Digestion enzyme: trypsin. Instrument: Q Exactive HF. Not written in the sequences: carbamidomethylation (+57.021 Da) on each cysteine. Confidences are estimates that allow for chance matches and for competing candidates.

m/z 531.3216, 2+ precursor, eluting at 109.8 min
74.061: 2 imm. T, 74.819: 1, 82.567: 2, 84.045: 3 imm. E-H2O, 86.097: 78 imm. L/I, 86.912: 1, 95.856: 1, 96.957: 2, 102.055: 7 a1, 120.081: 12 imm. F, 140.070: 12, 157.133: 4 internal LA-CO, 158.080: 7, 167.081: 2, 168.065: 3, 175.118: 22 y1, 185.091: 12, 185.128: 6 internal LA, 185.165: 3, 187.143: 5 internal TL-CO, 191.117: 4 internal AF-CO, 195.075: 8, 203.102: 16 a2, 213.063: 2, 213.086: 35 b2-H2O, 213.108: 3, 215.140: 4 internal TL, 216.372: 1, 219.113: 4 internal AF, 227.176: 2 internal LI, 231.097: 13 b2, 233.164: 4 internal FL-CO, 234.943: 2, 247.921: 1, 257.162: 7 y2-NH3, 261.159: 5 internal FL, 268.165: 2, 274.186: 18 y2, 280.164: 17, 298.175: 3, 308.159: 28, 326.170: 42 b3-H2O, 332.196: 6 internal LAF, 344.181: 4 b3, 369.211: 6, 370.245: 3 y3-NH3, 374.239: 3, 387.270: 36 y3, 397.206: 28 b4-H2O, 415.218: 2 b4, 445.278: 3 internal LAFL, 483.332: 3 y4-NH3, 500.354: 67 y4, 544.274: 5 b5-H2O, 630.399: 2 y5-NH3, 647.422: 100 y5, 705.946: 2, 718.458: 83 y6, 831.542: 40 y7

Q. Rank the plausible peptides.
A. ETLAFLIVR, secure

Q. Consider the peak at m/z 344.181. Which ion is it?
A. Ion b3 is the peak at m/z 344.181: the first 3 residues (ETL), charge 1+.

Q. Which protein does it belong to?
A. CotJC protein (BATR1942_10415, A0ABM5LYM1), residues 173 to 181.

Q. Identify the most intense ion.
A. m/z: 647.422 | Ion: y5 | Description: the last 5 residues (FLIVR), charge 1+